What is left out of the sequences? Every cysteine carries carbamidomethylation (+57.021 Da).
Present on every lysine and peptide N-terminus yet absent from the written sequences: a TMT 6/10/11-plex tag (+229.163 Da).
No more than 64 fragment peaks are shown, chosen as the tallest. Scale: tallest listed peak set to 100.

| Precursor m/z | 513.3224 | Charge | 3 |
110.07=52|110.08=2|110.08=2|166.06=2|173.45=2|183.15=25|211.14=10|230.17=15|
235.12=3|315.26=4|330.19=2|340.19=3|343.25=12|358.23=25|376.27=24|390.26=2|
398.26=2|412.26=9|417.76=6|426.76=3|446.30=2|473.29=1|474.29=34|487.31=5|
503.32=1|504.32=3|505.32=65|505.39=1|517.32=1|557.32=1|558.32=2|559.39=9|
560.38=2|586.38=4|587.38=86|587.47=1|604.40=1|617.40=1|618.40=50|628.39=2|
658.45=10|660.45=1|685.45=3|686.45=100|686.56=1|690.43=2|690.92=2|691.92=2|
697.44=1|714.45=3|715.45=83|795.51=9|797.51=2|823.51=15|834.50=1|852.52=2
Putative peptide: LMLVHPLEK
Assignment confidence: 99%
Theoretical neutral mass: 1536.9468 Da
Mass error: -0.9 ppm
Intensity explained: 93%
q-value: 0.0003
Neutral mass: 1536.945 Da
Stretches of unproven order: none
Annotation: immonium H = 110.07, PL-CO internal = 183.15, PL internal = 211.14, tag ion = 230.17, HP internal = 235.12, a1 = 315.26, PLE internal = 340.19, b1 = 343.25, y4^2 = 358.23, y1 = 376.27, b5^2 = 412.26, y5-H2O^2 = 417.76, y5^2 = 426.76, a2 = 446.30, b2 = 474.29, y2-H2O = 487.31, y2 = 505.32, b7^2 = 517.32, a3 = 559.39, b3 = 587.38, y3 = 618.40, a4 = 658.45, b4 = 686.45, y4-H2O = 697.44, y4 = 715.45, a5 = 795.51, b5 = 823.51, y5-H2O = 834.50, y5 = 852.52

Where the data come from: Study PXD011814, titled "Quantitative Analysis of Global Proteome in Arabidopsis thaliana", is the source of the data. The sample derives from Arabidopsis thaliana. Quantitative proteomics of Arabidopsis thaliana seedlings comparing the gr1 mutant with wild type. Samples were TMT 6-plex labelled, pooled and fractionated by high pH reverse-phase HPLC, so each run is one fraction of the mixed sample. Experimental condition: material: seedling. The proteins underwent trypsin digestion. Spectra were recorded on Q Exactive using HCD fragmentation.